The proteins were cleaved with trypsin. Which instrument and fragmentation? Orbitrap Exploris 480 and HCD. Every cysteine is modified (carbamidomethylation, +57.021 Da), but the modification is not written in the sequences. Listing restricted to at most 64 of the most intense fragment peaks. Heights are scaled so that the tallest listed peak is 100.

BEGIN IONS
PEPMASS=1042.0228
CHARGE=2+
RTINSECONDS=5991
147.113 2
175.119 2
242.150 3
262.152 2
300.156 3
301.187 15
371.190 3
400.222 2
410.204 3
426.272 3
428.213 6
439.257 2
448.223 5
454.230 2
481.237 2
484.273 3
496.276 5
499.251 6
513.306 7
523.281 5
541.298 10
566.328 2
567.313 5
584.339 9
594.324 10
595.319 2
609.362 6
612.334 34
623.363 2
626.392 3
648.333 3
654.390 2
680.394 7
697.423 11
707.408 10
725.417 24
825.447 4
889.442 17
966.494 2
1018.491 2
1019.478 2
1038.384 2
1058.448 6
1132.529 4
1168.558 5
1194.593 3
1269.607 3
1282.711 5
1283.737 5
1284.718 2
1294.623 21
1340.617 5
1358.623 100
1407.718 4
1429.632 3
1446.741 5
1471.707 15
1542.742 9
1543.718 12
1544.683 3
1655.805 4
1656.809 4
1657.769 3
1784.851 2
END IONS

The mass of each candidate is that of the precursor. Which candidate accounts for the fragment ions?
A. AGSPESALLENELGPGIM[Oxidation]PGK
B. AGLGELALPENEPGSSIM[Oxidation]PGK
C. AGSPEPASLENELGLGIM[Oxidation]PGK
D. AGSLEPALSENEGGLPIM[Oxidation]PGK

B; AGLGELALPENEPGSSIM[Oxidation]PGK.

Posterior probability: 0.99
Fragment annotation: 147.113 -> y1 | 242.150 -> b3 | 300.156 -> int. LGE | 301.187 -> y3 | 371.190 -> int. GELA | 410.204 -> b5-H2O | 428.213 -> b5 | 448.223 -> y4 | 454.230 -> int. LPEN | 513.306 -> a6 | 523.281 -> b6-H2O | 541.298 -> b6 | 584.339 -> a7 | 594.324 -> b7-H2O | 612.334 -> b7 | 648.333 -> y6 | 697.423 -> a8 | 707.408 -> b8-H2O | 725.417 -> b8 | 825.447 -> y9-CH4SO | 889.442 -> y9 | 1018.491 -> y10 | 1132.529 -> y11 | 1194.593 -> b12 | 1294.623 -> y13-CH4SO | 1340.617 -> y13-H2O | 1358.623 -> y13 | 1407.718 -> y14-CH4SO | 1471.707 -> y14 | 1542.742 -> y15